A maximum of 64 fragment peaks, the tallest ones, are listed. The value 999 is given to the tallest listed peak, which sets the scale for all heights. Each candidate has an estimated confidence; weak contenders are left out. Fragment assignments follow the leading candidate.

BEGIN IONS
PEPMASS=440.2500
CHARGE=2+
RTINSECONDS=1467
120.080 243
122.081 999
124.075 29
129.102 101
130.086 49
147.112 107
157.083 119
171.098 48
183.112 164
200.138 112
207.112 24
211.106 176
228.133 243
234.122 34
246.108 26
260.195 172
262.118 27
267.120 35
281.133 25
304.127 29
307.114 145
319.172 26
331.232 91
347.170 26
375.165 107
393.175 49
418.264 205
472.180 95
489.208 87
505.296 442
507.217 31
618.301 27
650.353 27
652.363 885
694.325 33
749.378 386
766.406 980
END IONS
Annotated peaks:
| m/z | ion |
|---|---|
| 147.112 | y1+ +K |
| 260.195 | y2+ +L |
| 331.232 | y3+ +A |
| 418.264 | y4+ +S |
| 505.296 | y5+ +S |
| 652.363 | y6+ +F |
| 766.406 | y7+ +N |
| 228.133 | b2+ +IN |
| 129.102 | y1-H2O+ |
| 130.086 | y1-NH3+ |
| 749.378 | y7-NH3+ |
| 211.106 | b2-NH3+ |
| 200.138 | a2+ |
| 234.122 | internal-NF-CO |
| 246.108 | internal-SSA |
| 262.118 | internal-NF |
| 393.175 | internal-FSSA |
| 120.080 | immonium F |
Likeliest peptide: INFSSALK
Assignment confidence: 0.99
Mods: none | Precursor error: -0.8 ppm | From protein: Uncharacterized protein (SS50377_17121, V6LF84) | Protein positions: 679-686

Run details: The specimen is from Spironucleus salmonicida. Sample details: extract: native anti-HA co-immunoprecipitation eluate. Protein cleavage by trypsin. What were the spectra measured on? Orbitrap Fusion Lumos.